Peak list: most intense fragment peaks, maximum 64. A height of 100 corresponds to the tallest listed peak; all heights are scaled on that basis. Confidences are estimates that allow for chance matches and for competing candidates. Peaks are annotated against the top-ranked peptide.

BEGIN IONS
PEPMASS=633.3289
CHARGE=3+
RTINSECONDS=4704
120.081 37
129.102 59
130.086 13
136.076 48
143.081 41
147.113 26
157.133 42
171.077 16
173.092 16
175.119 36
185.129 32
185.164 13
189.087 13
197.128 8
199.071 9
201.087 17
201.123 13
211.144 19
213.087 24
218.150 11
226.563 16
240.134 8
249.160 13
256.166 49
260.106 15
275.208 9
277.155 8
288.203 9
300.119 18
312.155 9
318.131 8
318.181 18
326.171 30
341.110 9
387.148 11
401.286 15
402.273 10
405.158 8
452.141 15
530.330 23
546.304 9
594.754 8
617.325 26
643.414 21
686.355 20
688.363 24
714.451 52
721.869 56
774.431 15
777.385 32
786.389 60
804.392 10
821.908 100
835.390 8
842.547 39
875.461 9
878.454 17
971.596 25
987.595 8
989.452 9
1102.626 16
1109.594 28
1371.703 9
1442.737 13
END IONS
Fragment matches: {"175.119": "y1", "288.203": "y2", "401.286": "y3", "530.330": "y4", "643.414": "y5", "714.451": "y6", "842.547": "y7", "971.596": "y8", "1102.626": "y9", "1371.703": "y12", "686.355": "y12^2+", "1442.737": "y13", "721.869": "y13^2+", "786.389": "y14^2+", "821.908": "y15^2+", "878.454": "y16^2+", "143.081": "b2", "256.166": "b3", "777.385": "y14-H2O^2+", "157.133": "internal AL-CO", "173.092": "internal AE-CO", "185.129": "internal AL", "201.087": "internal AE", "341.110": "internal AN(-nh3)GD"}
Call: AALAEAN(-nh3)GDMEKAIEILR, 0.70

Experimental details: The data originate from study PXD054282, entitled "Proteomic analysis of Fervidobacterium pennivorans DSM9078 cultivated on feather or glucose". This one is from Fervidobacterium pennivorans DSM 9078. Sample details: strain: DSM 9078; genome: CP003260. The protease here was trypsin. Spectrometer: Orbitrap Exploris 480.